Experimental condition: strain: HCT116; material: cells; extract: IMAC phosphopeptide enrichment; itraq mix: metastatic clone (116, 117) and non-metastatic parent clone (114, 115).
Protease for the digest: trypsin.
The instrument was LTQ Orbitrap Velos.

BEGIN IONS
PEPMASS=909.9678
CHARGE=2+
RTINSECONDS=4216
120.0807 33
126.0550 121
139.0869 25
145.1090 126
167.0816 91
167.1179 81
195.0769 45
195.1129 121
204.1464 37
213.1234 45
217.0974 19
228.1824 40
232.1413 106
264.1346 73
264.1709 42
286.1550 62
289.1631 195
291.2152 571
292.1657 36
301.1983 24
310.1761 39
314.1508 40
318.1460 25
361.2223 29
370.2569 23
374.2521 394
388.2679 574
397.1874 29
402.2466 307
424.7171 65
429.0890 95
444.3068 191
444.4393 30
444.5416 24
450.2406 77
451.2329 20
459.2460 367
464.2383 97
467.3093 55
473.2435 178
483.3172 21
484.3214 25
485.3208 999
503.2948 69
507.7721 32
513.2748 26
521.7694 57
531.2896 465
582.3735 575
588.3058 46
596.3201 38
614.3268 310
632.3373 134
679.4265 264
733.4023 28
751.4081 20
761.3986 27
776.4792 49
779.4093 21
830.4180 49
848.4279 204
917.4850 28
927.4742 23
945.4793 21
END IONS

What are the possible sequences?
[iTRAQ4plex]-SGIETFS[Phospho]PPPPPPK[iTRAQ4plex] (prob. 99%)

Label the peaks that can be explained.
- 291.22: y1+
- 388.27: y2+
- 485.32: y3+
- 582.37: y4+
- 679.43: y5+
- 776.48: y6+
- 232.14: b1+
- 289.16: b2+
- 402.25: b3+
- 531.29: b4+
- 632.34: b5+
- 779.41: b6+
- 370.26: y2-H2O+
- 467.31: y3-H2O+
- 513.27: b4-H2O+
- 614.33: b5-H2O+
- 761.40: b6-H2O+
- 848.43: b7-H3PO4+
- 945.48: b8-H3PO4+
- 204.15: a1+
- 374.25: a3+
- 503.29: a4+
- 751.41: a6+
- 167.12: internal PP-CO
- 195.11: internal PP
- 292.17: internal PPP
- 120.08: imm. F
- 145.11: tag ion

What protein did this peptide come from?
Inactive tyrosine-protein kinase PRAG1 (PRAG1, Q86YV5), residues 706 to 719.

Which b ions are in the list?
b1, b2, b3, b4, b5 and b6.

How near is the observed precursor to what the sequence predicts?
Against the calculated m/z of 909.9677, the error is +0.1 ppm.

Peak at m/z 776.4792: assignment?
The signal at m/z 776.4792 corresponds to y6+, namely the last 6 residues (PPPPPK), charge 1+.